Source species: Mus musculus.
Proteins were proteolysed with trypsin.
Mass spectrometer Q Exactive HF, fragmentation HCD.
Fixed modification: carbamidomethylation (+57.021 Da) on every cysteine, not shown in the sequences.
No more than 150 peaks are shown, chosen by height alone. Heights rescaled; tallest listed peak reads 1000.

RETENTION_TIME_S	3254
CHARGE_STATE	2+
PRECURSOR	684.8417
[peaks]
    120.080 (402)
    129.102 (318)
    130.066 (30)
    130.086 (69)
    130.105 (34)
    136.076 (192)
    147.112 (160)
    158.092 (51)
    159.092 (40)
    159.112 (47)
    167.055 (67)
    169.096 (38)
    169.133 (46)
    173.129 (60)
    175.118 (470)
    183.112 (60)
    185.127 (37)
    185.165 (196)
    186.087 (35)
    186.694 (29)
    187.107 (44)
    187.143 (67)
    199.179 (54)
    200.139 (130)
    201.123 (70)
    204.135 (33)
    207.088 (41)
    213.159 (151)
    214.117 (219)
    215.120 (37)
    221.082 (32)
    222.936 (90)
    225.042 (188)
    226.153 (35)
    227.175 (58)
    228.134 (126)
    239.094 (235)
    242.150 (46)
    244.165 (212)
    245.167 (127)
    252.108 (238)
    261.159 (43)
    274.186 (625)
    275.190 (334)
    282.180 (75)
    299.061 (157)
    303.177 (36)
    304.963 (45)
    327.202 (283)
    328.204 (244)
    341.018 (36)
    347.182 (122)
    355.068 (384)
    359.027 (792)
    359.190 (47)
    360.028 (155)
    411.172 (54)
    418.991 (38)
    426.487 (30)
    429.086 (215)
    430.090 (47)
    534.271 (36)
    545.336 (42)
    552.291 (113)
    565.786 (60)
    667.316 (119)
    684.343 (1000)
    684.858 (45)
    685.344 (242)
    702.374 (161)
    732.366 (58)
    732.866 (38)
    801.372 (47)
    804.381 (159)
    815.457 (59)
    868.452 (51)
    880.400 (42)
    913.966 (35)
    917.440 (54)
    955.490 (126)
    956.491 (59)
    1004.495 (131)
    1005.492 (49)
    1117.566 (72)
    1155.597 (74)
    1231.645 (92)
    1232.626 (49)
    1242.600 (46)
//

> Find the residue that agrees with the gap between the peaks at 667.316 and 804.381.
The residue mass of histidine (H) is 137.059, which matches the gap of 137.065.

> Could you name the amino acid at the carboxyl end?
Arginine (R).

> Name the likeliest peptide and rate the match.
HNLSLHDMFVR
Reliability: almost certain

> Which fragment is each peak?
175.118 (y1) | 274.186 (y2) | 552.291 (y4) | 667.316 (y5) | 804.381 (y6) | 1004.495 (y8) | 1117.566 (y9) | 1231.645 (y10) | 252.108 (b2) | 702.374 (b6) | 158.092 (y1-NH3) | 347.182 (b3-H2O) | 120.080 (Imm-F) | 1005.492 (y8 isotope)